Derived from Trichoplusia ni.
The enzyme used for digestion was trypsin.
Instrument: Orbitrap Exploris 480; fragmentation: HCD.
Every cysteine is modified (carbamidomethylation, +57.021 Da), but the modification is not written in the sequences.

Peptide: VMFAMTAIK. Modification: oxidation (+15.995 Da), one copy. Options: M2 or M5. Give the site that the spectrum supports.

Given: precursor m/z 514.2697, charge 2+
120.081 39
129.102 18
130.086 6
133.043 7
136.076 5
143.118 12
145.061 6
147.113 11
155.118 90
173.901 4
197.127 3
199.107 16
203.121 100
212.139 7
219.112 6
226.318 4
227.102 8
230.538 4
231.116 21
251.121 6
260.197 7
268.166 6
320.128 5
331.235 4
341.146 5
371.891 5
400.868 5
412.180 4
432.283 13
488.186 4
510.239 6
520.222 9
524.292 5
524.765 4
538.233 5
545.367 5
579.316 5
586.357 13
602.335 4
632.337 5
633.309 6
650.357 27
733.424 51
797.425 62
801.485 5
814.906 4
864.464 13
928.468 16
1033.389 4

The modification lies on M5, hence VMFAM(+15.99)TAIK. For b2 at 231.116, y6 at 650.357 and y7 at 797.425, M5 gives a match and placement on M2 gives none.

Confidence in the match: 0.99
Fragment ions: y1 at 147.113, y2 at 260.197, y3 at 331.235, y4 at 432.283, y5 at 579.316, y6 at 650.357, y7 at 797.425, y8 at 928.468, b2 at 231.116, y1-H2O at 129.102, y1-NH3 at 130.086, y6-CH4SO at 586.357, y6-H2O at 632.337, y7-CH4SO at 733.424, y8-CH4SO at 864.464, b6-CH4SO at 633.309, a2 at 203.121, int FA at 219.112, int AM(+15.99)T at 320.128, F immonium at 120.081